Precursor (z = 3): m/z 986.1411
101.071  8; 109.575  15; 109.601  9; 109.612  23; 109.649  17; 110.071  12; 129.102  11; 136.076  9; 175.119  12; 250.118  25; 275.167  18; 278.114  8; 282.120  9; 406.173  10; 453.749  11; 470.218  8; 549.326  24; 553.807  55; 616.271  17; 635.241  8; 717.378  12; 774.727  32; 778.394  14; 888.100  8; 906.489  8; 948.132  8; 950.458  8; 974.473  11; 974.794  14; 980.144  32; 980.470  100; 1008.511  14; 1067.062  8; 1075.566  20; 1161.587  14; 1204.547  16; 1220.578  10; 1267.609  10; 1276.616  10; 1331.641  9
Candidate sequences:
#1 NYQNDGDSVYRLFYDTVKGGDFRAR	fairly confident, 90%
Modified residues: none
Elemental formula: C130H190N38O42
Calculated monoisotopic mass: 2955.3900 Da
Share of listed intensity explained: 57%
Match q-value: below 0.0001
From protein: succinate dehydrogenase (Amuc_0985, B2UQS9)
Position in protein: 93-117
Taxon: Akkermansia muciniphila
Measured neutral mass: 2955.401 Da
Order not shown by the fragments: N1-Y2, N4-D5, G6-D7, S8-D15, T16-V17, G19-D21, F22-A24
Peak labels:
101.071  8 <imm Q>; 109.575  15 <?>; 109.601  9 <?>; 109.612  23 <?>; 109.649  17 <?>; 110.071  12 <?>; 129.102  11 <?>; 136.076  9 <imm Y>; 175.119  12 <y1>; 250.118  25 <a2>; 275.167  18 <y4++>; 278.114  8 <b2>; 282.120  9 <?>; 406.173  10 <b3>; 453.749  11 <y8++>; 470.218  8 <?>; 549.326  24 <y4>; 553.807  55 <y10++>; 616.271  17 <?>; 635.241  8 <b5>; 717.378  12 <?>; 774.727  32 <?>; 778.394  14 <y7>; 888.100  8 <?>; 906.489  8 <y8>; 948.132  8 <?>; 950.458  8 <?>; 974.473  11 <?>; 974.794  14 <?>; 980.144  32 <?>; 980.470  100 <parent-NH3+++>; 1008.511  14 <?>; 1067.062  8 <?>; 1075.566  20 <y18++>; 1161.587  14 <y20++>; 1204.547  16 <b21++>; 1220.578  10 <?>; 1267.609  10 <y22-NH3++>; 1276.616  10 <?>; 1331.641  9 <y23-NH3++>

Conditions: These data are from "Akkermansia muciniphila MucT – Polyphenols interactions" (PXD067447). Organism: Akkermansia muciniphila ATCC BAA-835. Experimental condition: strain: MucT (ATCC BAA-835); material: cells; medium: basal medium; treatment: vehicle control; time: 12 h. Digestion enzyme: trypsin. For these measurements the instrument was Orbitrap Exploris 480 and fragmentation was done by HCD.